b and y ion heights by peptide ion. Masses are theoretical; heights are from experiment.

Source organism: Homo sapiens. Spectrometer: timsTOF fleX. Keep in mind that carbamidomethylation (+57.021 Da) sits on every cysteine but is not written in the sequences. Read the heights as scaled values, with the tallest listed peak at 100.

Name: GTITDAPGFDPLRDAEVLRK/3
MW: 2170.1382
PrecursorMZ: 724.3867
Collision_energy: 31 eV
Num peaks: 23
272.160 14 b3
358.227 19 y6++
373.208 9 b4
488.235 15 b5
515.366 29 y4
559.272 44 b6
598.859 37 y10++
644.409 22 y5
656.325 17 b7
656.373 15 y11++
715.446 10 y6
728.857 13 b14++
729.907 16 y12++
758.418 12 y13++
764.376 4 b15++
806.944 100 y14++
830.473 12 y7
842.462 76 y15++
860.415 13 b9
899.976 56 y16++
950.500 99 y17++
975.442 7 b10
1007.042 16 y18++

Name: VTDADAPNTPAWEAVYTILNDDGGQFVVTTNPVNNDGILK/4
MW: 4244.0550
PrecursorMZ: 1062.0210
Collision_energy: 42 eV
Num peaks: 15
387.187 50 b4
542.293 63 y10++
573.251 100 b6
773.415 89 y7
784.347 44 b8
969.536 53 y9
982.448 25 b10
1053.485 41 b11
1083.579 31 y10
1109.043 97 y21++
1165.585 44 y22++
1184.627 32 y11
1239.564 32 b12
1285.675 44 y12
1483.812 23 y14

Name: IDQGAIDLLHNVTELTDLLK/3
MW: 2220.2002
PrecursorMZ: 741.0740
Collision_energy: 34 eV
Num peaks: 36
229.118 19 b2
357.177 30 b3
373.281 15 y3
414.198 18 b4
466.769 40 y8++
485.235 14 b5
488.308 14 y4
538.790 38 b10++
589.356 7 y5
595.812 18 b11++
598.320 15 b6
641.854 45 y11++
645.346 22 b12++
695.870 19 b13++
698.396 36 y12++
702.440 26 y6
713.346 28 b7
754.938 24 y13++
760.391 32 b14++
812.451 47 y14++
816.933 17 b15++
826.430 17 b8
831.482 11 y7
868.993 55 y15++
904.512 20 y16++
924.971 18 b17++
932.530 29 y8
933.023 100 y17++
981.513 16 b18++
997.052 100 y18++
1031.598 3 y9
1038.055 15 b19++
1054.565 58 y19++
1145.641 18 y10
1282.700 13 y11
1632.859 12 b15

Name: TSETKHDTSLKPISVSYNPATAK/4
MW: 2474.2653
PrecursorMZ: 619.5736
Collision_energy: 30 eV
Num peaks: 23
274.140 59 b5++
390.235 64 y4
400.183 74 b7++
487.287 85 y5
601.330 55 y6
614.812 97 b11++
624.335 61 y12++
684.331 21 b6
719.880 53 b13++
744.925 21 y14++
763.396 92 b14++
764.394 73 y7
812.931 85 b15++
838.965 50 y16++
851.426 72 y8
856.447 100 b16++
900.406 48 b8
950.494 73 y9
995.000 80 b18++
1037.526 19 y10
1100.522 66 b10
1150.610 37 y11
1247.663 52 y12

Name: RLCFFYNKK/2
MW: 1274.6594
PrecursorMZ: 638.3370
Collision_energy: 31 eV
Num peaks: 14
270.192 2 b2
275.208 14 y2
389.251 25 y3
430.223 8 b3
552.314 38 y4
577.292 51 b4
699.382 14 y5
724.360 100 b5
846.451 15 y6
887.423 70 b6
1001.466 84 b7
1006.482 10 y7
1119.566 17 y8
1129.561 47 b8

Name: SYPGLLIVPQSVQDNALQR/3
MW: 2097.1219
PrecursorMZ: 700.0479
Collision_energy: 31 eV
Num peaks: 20
416.262 40 y3
422.717 58 y7++
472.251 96 y8++
515.767 46 y9++
518.261 48 b5
601.342 35 y5
628.323 80 y11++
631.345 43 b6
677.857 100 y12++
716.369 92 y6
744.429 34 b7
790.941 15 y14++
843.497 34 b8
844.427 7 y7
924.521 56 y17++
943.496 14 y8
1030.528 8 y9
1068.609 27 b10
1254.709 20 b12
1255.639 38 y11